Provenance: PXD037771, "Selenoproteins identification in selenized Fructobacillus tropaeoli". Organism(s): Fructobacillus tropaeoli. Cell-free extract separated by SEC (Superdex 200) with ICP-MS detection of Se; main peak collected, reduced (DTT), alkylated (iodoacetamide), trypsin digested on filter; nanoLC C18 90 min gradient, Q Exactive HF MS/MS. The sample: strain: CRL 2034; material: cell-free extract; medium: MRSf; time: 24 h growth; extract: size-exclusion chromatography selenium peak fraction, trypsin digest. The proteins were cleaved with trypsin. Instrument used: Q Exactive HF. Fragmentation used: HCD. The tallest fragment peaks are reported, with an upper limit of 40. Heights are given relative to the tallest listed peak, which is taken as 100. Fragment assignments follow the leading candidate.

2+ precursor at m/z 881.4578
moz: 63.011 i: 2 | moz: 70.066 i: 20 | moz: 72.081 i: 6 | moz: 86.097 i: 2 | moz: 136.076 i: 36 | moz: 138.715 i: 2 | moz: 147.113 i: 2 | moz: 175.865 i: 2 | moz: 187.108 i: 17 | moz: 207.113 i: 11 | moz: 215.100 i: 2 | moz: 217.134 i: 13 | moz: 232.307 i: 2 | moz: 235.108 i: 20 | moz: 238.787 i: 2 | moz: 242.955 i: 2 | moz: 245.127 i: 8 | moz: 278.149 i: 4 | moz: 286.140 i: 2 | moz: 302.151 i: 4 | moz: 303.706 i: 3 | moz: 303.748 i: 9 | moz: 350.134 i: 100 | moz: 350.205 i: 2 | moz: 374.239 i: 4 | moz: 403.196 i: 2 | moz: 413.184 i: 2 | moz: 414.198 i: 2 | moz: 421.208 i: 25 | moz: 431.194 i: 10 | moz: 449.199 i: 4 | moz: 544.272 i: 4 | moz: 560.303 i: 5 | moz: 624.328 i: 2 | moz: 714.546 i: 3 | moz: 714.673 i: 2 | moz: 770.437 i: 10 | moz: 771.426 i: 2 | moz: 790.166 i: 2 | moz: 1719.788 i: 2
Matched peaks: {"Imm-P": 70.066, "Imm-V": 72.081, "Imm-L/I": 86.097, "Imm-Y": 136.076, "y1": 147.113, "internal-DV-CO": 187.108, "a2": 207.113, "internal-DV": 215.100, "internal-PF-CO": 217.134, "b2": 235.108, "internal-PF": 245.127, "internal-ADV": 286.140, "internal-PFG": 302.151, "b3": 350.134, "y3": 374.239, "internal-LGEN": 414.198, "a4": 421.208, "b4-H2O": 431.194, "b4": 449.199, "internal-PFGEL": 544.272, "y5": 560.303, "y7": 770.437}
Candidate: YADVPFGELPLGENLK (prob. 90%)
Precursor mass error: +1.4 ppm
Backbone bonds with an ion: 7 of 15
From protein: 2,3-bisphosphoglycerate-dependent phosphoglycerate mutase (gpmA, A0A3F3HHC1)
Location: 145-160
Residues the ladder does not order: Y1-A2, P5-L9, P10-L11, G12-E13, N14-L15